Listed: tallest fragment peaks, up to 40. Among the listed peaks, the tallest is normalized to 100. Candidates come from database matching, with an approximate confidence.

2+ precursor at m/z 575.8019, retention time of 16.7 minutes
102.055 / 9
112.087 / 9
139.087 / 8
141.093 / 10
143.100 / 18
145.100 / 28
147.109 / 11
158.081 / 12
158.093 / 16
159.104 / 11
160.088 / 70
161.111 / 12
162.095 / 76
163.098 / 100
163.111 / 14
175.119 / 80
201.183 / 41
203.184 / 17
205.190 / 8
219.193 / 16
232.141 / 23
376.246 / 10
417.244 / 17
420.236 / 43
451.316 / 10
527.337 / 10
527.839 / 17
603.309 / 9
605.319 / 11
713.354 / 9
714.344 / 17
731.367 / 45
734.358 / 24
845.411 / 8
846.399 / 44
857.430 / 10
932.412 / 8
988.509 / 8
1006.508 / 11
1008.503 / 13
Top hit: [iTRAQ8plex]-DQGELER 0.98
Modifications: an iTRAQ 8-plex tag on the N-terminus | Molecular formula: C40[13C]7H79N14[15N]O18 | Matched intensity: 32% | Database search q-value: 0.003 | From protein: Myosin-9 (MYH9, P35579) | Measured neutral mass: 1149.589 Da | Residues whose order the peaks leave open: L5-E6
Annotation: 102.055 imm. E, 112.087 imm. R-NH3, 158.093 y1-NH3, 175.119 y1, 417.244 y3, 420.236 b1, 603.309 y5, 605.319 b3, 713.354 y6-H2O, 714.344 y6-NH3, 731.367 y6, 734.358 b4

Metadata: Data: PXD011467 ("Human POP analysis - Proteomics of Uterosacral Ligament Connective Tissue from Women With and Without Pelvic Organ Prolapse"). Sample source (organism): Homo sapiens. Conditions of this sample: material: uterosacral ligament connective tissue. Protease: trypsin. Instrument of acquisition: Q Exactive.